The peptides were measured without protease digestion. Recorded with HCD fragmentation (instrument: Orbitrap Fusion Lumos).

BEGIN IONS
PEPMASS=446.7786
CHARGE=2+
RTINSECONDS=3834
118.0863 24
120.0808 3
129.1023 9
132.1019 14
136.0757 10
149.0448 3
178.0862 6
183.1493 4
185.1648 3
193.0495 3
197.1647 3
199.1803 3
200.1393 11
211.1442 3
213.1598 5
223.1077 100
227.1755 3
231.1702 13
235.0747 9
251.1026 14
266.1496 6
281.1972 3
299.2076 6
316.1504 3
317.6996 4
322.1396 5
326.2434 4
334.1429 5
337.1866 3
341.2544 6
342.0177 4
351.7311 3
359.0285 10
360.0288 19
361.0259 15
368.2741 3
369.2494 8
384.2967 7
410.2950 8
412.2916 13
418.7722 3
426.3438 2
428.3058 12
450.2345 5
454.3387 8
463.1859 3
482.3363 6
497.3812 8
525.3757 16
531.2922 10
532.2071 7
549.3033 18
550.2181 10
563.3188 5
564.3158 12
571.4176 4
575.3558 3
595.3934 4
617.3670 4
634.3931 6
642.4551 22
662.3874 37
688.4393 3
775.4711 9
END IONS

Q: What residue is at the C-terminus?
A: Valine, written V.

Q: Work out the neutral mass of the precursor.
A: Neutral mass = 2 × (m/z − 1.00728) = 891.543 Da.

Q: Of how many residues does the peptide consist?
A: Number of residues: 8.

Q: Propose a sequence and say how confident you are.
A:
#1 SYAKVLLV, almost certain

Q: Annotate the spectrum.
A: 118.0863 [y1], 136.0757 [Y immonium], 199.1803 [int LL-28], 200.1393 [int AK], 213.1598 [y2-18], 223.1077 [a2], 227.1755 [int LL], 231.1702 [y2], 251.1026 [b2], 266.1496 [b5-18^2+], 299.2076 [int AKV], 322.1396 [b3], 326.2434 [y3-18], 341.2544 [int KVL], 412.2916 [int AKVL], 450.2345 [b4], 454.3387 [int KVLL], 531.2922 [b5-18], 549.3033 [b5], 571.4176 [y5], 634.3931 [a6], 642.4551 [y6], 662.3874 [b6], 775.4711 [b7]

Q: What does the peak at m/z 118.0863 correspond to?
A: mz=118.0863; ion=y1; description=the last residue (V), charge 1+

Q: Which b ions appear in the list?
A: b2, b3, b4, b5, b6 and b7.